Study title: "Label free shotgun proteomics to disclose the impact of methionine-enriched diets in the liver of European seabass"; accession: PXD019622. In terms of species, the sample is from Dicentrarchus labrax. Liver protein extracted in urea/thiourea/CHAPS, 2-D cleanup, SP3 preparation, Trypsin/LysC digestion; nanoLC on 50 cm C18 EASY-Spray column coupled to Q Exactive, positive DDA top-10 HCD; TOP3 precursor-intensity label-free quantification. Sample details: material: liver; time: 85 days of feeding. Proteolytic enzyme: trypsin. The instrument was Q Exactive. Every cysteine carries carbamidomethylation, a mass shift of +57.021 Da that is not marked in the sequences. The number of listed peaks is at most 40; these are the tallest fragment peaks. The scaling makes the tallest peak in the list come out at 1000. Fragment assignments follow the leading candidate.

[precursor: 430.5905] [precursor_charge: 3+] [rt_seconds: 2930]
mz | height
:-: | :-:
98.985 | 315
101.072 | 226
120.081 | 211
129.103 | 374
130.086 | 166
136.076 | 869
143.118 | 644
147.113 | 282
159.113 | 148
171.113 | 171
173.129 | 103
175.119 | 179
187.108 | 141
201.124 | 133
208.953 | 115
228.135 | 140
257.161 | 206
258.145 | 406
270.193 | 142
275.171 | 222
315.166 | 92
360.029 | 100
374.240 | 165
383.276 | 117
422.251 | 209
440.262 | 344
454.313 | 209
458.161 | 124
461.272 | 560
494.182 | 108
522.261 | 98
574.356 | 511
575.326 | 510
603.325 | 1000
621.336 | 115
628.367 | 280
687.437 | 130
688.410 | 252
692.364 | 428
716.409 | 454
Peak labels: y1 (147.113); y2 (275.171); y3 (374.240); y4 (461.272); y5 (574.356); y6 (687.437); b4 (440.262); b5 (603.325); b6 (716.409); y1-H2O (129.103); y1-NH3 (130.086); y2-H2O (257.161); y2-NH3 (258.145); b4-H2O (422.251); a6 (688.410); internal-VS-CO (159.113); internal-LS-CO (173.129); internal-VS (187.108); internal-LS (201.124); internal-VQ (228.135); internal-SVQ (315.166); immonium Q (101.072); immonium Y (136.076)
Proposed sequence: RPVSYLLSVQK (99%)
PTMs: none
Calculated monoisotopic mass: 1288.7503 Da
Precursor error: -0.5 ppm
Intensity explained: 65%
Backbone bonds with an ion: 7 of 10
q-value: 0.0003
Protein: Complement C4B (Chido/Rodgers blood group) (LOC127366977, A0A8C4ES51)
Observed mass: 1288.750 Da
Residues the ladder does not order: R1-S4